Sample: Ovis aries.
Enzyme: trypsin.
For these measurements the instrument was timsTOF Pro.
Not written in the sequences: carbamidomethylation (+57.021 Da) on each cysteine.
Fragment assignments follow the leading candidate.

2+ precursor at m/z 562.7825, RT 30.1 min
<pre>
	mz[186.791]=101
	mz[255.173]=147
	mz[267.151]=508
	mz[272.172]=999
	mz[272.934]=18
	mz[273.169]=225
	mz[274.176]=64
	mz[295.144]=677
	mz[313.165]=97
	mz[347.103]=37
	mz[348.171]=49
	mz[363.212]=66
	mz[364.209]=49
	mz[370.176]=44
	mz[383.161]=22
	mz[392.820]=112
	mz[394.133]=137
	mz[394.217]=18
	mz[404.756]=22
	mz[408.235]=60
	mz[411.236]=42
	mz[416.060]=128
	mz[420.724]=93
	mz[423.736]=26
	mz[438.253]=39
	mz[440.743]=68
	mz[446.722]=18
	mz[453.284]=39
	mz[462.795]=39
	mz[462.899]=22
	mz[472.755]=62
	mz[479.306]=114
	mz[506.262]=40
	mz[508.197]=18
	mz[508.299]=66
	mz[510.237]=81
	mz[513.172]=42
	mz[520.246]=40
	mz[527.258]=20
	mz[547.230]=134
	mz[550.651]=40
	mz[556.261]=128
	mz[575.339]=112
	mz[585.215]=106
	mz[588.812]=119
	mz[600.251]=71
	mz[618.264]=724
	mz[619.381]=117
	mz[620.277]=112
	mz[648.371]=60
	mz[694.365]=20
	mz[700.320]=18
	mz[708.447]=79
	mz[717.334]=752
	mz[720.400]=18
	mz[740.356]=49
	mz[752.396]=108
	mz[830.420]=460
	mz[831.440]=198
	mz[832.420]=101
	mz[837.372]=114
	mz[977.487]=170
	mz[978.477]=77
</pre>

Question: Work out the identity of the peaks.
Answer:
272.172	y2+
717.334	y6+
618.264	y5+
295.144	b2+
267.151	a2+
830.420	y7+
977.487	y8+
547.230	y4+
600.251	y5-H2O+
370.176	y3-NH3+
347.103	int. ACD

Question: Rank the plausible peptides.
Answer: {"FFIVACDPR": "99%"}

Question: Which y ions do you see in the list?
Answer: y2, y4, y5, y6, y7 and y8.

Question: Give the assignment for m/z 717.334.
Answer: m/z 717.334: y6+, the last 6 residues (VACDPR), charge 1+.

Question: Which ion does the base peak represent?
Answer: The annotation at m/z 272.172 is y2+, which stands for the last 2 residues (PR), charge 1+.